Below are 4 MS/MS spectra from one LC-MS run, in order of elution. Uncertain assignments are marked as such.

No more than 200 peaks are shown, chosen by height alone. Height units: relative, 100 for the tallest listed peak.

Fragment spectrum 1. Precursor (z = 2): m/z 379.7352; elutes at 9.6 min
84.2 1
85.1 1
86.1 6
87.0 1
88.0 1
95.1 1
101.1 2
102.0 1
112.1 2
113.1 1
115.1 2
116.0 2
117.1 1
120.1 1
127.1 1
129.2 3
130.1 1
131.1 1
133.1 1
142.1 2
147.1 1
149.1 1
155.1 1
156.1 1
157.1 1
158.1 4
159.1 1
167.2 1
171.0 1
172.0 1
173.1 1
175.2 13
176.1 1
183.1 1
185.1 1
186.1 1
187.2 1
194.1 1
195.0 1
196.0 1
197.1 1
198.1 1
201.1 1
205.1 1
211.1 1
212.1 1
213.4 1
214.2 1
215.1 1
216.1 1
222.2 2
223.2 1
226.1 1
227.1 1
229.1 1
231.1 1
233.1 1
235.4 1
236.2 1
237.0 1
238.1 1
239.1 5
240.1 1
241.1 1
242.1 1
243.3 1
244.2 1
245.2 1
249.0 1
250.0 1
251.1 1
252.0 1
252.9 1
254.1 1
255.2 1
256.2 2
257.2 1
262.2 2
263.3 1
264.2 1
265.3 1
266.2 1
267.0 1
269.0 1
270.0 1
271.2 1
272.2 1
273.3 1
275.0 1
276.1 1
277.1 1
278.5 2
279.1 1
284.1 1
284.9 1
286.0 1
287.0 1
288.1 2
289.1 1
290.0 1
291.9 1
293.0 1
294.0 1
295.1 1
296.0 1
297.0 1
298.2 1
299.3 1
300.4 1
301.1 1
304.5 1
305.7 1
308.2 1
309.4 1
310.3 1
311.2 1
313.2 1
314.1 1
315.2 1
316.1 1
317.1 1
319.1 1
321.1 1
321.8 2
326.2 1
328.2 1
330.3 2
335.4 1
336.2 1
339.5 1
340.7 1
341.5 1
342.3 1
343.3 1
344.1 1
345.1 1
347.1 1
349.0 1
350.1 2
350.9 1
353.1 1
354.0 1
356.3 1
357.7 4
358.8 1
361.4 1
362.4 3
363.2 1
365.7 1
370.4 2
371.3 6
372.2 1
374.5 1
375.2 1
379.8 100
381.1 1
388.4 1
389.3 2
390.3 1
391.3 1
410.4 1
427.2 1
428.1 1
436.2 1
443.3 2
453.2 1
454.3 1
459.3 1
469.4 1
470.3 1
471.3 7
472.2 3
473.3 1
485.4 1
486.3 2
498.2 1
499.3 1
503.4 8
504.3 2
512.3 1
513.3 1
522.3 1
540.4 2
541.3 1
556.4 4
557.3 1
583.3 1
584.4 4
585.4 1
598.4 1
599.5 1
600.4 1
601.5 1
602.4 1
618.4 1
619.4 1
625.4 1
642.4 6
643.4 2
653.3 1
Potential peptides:
1. SGGRLIR - 35%
Ion assignments:
- Imm-L/I, 86.1
- b2-H2O+, 127.1
- y1-NH3+, 158.1
- y1+, 175.2
- y2-NH3+, 271.2
- y2+, 288.1
- b5+, 471.3
- b5+ 13C, 472.2
- y4-NH3+, 540.4
- y4-NH3+ 13C, 541.3
- b6+, 584.4
- b6+ 13C, 585.4

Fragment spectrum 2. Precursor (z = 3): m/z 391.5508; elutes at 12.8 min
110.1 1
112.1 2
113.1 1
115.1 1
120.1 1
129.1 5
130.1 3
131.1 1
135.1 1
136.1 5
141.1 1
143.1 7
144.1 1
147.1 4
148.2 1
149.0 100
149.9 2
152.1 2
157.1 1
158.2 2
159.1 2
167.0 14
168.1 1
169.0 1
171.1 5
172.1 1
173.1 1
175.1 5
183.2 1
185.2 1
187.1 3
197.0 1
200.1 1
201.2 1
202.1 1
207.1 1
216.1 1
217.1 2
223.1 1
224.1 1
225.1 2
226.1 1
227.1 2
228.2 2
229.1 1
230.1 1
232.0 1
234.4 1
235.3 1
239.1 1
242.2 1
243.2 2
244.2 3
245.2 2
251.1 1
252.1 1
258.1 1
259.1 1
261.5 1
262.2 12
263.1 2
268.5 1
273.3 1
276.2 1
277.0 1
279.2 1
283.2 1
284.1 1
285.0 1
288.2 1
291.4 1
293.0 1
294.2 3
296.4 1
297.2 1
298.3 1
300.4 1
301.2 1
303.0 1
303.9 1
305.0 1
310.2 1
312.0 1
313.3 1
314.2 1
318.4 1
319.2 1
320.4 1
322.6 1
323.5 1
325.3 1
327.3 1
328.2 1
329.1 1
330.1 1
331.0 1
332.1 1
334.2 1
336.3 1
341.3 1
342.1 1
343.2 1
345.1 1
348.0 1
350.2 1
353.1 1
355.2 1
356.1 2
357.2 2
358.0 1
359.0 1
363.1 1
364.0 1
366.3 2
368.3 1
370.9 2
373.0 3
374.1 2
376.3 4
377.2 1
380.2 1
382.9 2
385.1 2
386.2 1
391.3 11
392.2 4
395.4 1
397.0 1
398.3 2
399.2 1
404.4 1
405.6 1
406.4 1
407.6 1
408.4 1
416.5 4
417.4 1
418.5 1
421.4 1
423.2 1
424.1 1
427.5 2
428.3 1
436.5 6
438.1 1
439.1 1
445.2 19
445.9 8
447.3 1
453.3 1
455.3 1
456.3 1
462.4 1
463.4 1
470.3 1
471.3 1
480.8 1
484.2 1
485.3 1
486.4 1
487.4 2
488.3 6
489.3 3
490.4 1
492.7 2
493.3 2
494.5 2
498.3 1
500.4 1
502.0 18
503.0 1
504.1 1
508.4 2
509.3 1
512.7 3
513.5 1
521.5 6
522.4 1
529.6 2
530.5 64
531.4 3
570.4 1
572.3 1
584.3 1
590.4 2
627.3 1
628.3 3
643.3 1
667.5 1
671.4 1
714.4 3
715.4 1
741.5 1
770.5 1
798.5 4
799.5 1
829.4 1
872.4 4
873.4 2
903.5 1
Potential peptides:
1. LGLGTSRPESR - 99%
Theoretical neutral mass: 1171.6309 Da
Error: -0.3 ppm
Protein match: Small ribosomal subunit protein uS4 (rpsD, B8I807)
Location: 107-117
Organism: Ruminiclostridium cellulolyticum
Ion assignments:
- a2+, 143.1
- b2+, 171.1
- y1+, 175.1
- y2+, 262.2
- y6++, 366.3
- y8++, 445.2
- y4+, 488.3
- y9++, 502.0
- y10++, 530.5
- y6-NH3+, 714.4
- y6-NH3+ 13C, 715.4
- y8-NH3+, 872.4
- y8-NH3+ 13C, 873.4

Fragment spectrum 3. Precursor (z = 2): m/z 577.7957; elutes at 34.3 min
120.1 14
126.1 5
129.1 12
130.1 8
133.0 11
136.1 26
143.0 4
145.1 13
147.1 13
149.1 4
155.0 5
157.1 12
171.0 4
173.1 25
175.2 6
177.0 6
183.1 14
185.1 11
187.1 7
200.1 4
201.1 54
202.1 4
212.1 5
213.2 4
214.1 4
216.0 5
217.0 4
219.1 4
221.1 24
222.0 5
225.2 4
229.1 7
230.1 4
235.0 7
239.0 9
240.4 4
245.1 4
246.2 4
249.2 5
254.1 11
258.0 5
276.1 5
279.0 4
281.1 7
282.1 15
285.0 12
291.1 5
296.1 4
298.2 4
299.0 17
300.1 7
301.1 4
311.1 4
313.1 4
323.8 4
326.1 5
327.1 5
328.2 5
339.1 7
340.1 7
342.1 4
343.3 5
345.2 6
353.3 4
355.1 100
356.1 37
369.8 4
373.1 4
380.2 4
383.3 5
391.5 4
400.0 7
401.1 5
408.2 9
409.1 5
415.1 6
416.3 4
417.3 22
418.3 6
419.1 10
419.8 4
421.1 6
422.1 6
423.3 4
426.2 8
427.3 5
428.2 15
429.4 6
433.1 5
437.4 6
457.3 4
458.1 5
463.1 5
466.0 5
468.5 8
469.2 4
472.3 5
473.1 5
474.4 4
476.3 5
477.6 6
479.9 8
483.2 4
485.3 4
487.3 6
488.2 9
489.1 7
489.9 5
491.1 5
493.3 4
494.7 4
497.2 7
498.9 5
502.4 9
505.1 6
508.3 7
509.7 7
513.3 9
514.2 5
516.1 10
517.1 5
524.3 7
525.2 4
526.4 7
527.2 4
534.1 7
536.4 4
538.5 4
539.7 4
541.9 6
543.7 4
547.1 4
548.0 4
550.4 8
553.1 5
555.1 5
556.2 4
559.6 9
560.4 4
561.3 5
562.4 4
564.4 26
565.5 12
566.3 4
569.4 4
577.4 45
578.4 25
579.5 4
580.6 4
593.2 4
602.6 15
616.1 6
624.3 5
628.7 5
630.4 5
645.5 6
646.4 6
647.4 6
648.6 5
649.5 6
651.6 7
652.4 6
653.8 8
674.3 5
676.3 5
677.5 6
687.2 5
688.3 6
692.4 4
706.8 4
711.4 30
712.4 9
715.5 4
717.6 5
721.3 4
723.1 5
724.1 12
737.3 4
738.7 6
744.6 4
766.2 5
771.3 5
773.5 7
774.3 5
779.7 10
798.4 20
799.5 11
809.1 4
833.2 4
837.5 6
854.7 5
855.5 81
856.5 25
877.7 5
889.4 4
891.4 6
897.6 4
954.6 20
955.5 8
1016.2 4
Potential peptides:
1. EAVGSFFGNVK - 99%
Theoretical neutral mass: 1153.5768 Da
Error: +0.1 ppm
Protein match: Toxin YqcG C-terminal domain-containing protein (Ccel_1492, B8I219)
Location: 908-918
Organism: Ruminiclostridium cellulolyticum
Ion assignments:
- Imm-F, 120.1
- y1-H2O+, 129.1
- y1+, 147.1
- a2+, 173.1
- b2-H2O+, 183.1
- b2+, 201.1
- b3-H2O+, 282.1
- y4+, 417.3
- y4+ 13C, 418.3
- b5-H2O+, 426.2
- y8++, 428.2
- y10++, 513.3
- y5+, 564.4
- y5+ 13C, 565.5
- y6+, 711.4
- y6+ 13C, 712.4
- y7+, 798.4
- y7+ 13C, 799.5
- y8-H2O+, 837.5
- y8+, 855.5
- y8+ 13C, 856.5
- y9+, 954.6
- y9+ 13C, 955.5

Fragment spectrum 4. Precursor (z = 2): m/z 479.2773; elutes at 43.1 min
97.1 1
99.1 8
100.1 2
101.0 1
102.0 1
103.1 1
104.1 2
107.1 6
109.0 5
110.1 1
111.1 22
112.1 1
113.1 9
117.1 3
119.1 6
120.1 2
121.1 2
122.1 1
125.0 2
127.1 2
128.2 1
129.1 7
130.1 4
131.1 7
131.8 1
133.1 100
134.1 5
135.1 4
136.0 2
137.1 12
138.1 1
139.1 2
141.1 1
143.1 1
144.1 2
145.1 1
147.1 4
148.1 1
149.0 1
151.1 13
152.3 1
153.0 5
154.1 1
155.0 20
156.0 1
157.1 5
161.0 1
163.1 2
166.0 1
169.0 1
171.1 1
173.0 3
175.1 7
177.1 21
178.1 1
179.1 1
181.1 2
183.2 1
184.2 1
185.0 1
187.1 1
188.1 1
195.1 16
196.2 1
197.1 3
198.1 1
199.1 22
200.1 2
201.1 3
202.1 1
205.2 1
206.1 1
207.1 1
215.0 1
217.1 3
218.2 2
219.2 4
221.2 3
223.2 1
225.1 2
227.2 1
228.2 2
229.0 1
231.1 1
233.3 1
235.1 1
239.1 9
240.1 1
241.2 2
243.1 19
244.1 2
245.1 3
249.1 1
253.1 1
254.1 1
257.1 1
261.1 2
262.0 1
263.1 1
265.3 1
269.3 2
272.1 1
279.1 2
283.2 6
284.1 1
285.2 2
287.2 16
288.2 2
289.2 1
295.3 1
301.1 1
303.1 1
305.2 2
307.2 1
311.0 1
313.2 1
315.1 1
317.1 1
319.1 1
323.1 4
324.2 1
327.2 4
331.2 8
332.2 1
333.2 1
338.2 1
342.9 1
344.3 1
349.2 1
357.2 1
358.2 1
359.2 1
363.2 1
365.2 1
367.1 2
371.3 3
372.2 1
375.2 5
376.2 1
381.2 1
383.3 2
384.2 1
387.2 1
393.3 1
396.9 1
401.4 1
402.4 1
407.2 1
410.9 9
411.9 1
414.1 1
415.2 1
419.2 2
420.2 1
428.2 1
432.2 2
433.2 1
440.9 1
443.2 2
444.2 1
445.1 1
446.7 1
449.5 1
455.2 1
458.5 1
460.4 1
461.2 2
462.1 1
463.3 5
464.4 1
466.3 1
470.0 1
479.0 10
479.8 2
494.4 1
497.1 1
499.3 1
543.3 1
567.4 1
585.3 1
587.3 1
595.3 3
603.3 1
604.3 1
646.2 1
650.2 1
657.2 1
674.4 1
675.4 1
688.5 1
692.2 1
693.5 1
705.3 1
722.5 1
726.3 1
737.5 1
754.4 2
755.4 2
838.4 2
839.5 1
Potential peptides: none found

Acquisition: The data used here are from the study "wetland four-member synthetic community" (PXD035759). Protease: trypsin. Mass spectrometer: LTQ Orbitrap Elite. Fragmentation method: HCD. Fragment tolerance: 0.5 m/z.